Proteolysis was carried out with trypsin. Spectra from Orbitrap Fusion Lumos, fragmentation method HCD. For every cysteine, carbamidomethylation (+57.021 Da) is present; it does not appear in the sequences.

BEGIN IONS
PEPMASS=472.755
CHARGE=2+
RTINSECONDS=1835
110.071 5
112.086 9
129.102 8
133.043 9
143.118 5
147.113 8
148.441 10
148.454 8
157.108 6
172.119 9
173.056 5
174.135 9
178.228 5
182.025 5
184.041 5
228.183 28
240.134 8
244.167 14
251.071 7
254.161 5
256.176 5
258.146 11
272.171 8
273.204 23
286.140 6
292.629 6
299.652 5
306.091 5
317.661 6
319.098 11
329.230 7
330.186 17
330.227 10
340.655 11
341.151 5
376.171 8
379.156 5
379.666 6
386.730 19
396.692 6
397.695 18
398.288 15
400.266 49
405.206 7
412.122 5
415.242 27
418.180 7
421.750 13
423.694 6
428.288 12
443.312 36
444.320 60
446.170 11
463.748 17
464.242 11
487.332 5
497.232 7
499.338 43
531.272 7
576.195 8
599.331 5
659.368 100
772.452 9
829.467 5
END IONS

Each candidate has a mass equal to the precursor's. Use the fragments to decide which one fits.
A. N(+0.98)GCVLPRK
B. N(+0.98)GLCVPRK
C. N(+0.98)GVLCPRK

Select B (N(+0.98)GLCVPRK). Matched b and y ions: 7 for A, 12 for B and 7 for C.

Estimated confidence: 99%
Ions assigned:
112.09 → R-17 immonium
129.10 → y1-18
133.04 → C(cam) immonium
147.11 → y1
173.06 → b2
254.16 → int(PR)
258.15 → a3
286.14 → b3
330.19 → y5^2
386.73 → y6^2
400.27 → y3
415.24 → y7^2
446.17 → b4
463.75 → parent-18^2
464.24 → parent-17^2
499.34 → y4
659.37 → y5
772.45 → y6
829.47 → y7